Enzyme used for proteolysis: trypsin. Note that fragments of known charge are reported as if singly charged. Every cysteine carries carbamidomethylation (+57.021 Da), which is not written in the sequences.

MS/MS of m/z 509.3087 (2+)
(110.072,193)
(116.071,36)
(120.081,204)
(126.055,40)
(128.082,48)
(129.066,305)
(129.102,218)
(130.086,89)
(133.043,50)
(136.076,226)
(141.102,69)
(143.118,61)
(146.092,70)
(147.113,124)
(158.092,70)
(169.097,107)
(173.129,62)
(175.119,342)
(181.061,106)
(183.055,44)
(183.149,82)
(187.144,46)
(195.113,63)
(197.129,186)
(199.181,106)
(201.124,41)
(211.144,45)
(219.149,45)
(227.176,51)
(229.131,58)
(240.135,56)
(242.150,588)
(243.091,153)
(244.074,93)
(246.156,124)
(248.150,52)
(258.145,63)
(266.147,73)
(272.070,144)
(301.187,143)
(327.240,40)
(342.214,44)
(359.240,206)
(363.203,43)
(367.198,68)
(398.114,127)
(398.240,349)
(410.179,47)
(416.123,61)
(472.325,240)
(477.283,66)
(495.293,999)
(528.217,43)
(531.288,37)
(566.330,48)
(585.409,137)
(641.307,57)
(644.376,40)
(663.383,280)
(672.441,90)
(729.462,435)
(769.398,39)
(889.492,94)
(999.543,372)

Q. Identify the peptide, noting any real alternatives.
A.
1. GALLPAPPPGK: very strong

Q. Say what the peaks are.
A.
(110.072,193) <?>
(116.071,36) <?>
(120.081,204) <?>
(126.055,40) <?>
(128.082,48) <?>
(129.066,305) <b2+>
(129.102,218) <y1-H2O+>
(130.086,89) <y1-NH3+>
(133.043,50) <?>
(136.076,226) <?>
(141.102,69) <?>
(143.118,61) <?>
(146.092,70) <?>
(147.113,124) <y1+>
(158.092,70) <?>
(169.097,107) <?>
(173.129,62) <?>
(175.119,342) <?>
(181.061,106) <?>
(183.055,44) <?>
(183.149,82) <?>
(187.144,46) <?>
(195.113,63) <?>
(197.129,186) <?>
(199.181,106) <?>
(201.124,41) <?>
(211.144,45) <?>
(219.149,45) <?>
(227.176,51) <?>
(229.131,58) <?>
(240.135,56) <?>
(242.150,588) <b3+>
(243.091,153) <?>
(244.074,93) <?>
(246.156,124) <?>
(248.150,52) <y5++>
(258.145,63) <?>
(266.147,73) <?>
(272.070,144) <?>
(301.187,143) <y3+>
(327.240,40) <?>
(342.214,44) <?>
(359.240,206) <?>
(363.203,43) <internal-PAPP>
(367.198,68) <?>
(398.114,127) <?>
(398.240,349) <y4+>
(410.179,47) <?>
(416.123,61) <?>
(472.325,240) <?>
(477.283,66) <?>
(495.293,999) <y5+>
(528.217,43) <?>
(531.288,37) <?>
(566.330,48) <y6+>
(585.409,137) <?>
(641.307,57) <?>
(644.376,40) <?>
(663.383,280) <y7+>
(672.441,90) <?>
(729.462,435) <?>
(769.398,39) <?>
(889.492,94) <?>
(999.543,372) <?>

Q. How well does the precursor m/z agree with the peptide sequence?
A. The calculated value is m/z 509.3082, and the resulting error is +1.0 ppm.